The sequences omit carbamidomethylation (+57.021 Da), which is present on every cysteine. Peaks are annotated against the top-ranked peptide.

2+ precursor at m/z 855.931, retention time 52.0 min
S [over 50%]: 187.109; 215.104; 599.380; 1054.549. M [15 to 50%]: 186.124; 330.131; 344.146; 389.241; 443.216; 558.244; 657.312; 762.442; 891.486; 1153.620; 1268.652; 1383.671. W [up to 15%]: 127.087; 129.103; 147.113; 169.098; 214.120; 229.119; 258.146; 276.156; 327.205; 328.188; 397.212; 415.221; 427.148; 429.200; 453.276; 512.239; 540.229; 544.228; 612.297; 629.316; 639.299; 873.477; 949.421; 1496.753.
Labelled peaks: y1-H2O+ at 129.103 | y1+ at 147.113 | a2+ at 187.109 | b2+ at 215.104 | int LD at 229.119 | y2-H2O+ at 258.146 | y2+ at 276.156 | b3+ at 328.188 | int DDV at 330.131 | int LDD at 344.146 | y3+ at 389.241 | a4+ at 415.221 | b4+ at 443.216 | int PILE at 453.276 | b5-H2O+ at 540.229 | b5+ at 558.244 | y5+ at 599.380 | a6+ at 629.316 | b6-H2O+ at 639.299 | b6+ at 657.312 | y6+ at 762.442 | y7-H2O+ at 873.477 | y7+ at 891.486 | b8+ at 949.421 | y8+ at 1054.549 | y9+ at 1153.620 | y10+ at 1268.652 | y11+ at 1383.671 | y12+ at 1496.753
Ranking: {"N(deam)VLDDVYEYPILEK": 0.99}
Modifications: deamidation on N1
Monoisotopic mass: 1709.8400 Da
Share of listed intensity explained: 87%
Protein match: Rap guanine nucleotide exchange factor 5 (RAPGEF5, Q92565)
Protein positions: 178-191
Observed mass: 1709.847 Da
Order taken from the database: N1-V2, P10-I11

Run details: Sample species: Homo sapiens. Proteins were digested with trypsin. Fragmentation technique: HCD.